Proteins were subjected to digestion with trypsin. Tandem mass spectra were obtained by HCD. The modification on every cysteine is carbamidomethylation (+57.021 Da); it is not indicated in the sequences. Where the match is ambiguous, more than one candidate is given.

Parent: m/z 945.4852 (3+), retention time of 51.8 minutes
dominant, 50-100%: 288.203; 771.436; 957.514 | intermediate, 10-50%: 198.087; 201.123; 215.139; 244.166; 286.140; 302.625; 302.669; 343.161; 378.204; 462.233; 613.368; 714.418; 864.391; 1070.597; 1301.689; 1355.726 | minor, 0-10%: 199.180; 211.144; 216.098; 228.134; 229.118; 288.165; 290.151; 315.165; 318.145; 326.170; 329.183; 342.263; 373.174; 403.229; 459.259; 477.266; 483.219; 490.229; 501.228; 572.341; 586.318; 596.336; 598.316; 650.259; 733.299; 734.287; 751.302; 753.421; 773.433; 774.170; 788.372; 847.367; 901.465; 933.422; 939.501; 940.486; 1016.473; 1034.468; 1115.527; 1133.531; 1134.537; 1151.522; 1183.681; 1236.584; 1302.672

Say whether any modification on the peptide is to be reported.
No, there is none to report.

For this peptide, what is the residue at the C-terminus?
Arginine [R].

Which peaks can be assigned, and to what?
288.203 y2+ +LR | 403.229 y3+ +D | 613.368 y5+ +PL | 714.418 y6+ +T | 771.436 y7+ +G | 957.514 y8+ +W | 1070.597 y9+ +I | 1183.681 y10+ +I | 1355.726 y12+ +GD | 229.118 b2+ +LD | 343.161 b3+ +N | 490.229 b4+ +F | 650.259 b5+ +C | 751.302 b6+ +T | 864.391 b7+ +L | 596.336 y5-NH3+ | 753.421 y7-H2O+ | 939.501 y8-H2O+ | 940.486 y8-NH3+ | 733.299 b6-H2O+ | 734.287 b6-NH3+ | 847.367 b7-NH3+ | 1034.468 b9-H2O+ | 1133.531 b10-H2O+ | 201.123 a2+ | 315.165 a3+ | 462.233 a4+ | 198.087 internal QS-H2O | 211.144 internal PL | 215.139 internal TL | 216.098 internal QS | 228.134 internal VQ | 286.140 internal IGD | 326.170 internal PLD | 329.183 internal TVQ | 373.174 internal SIGD | 1134.537 b10-H2O+ isotope

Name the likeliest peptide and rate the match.
LDNFCTLSTVQSIGDIIWGTPLDLR
Match confidence: secure, 99%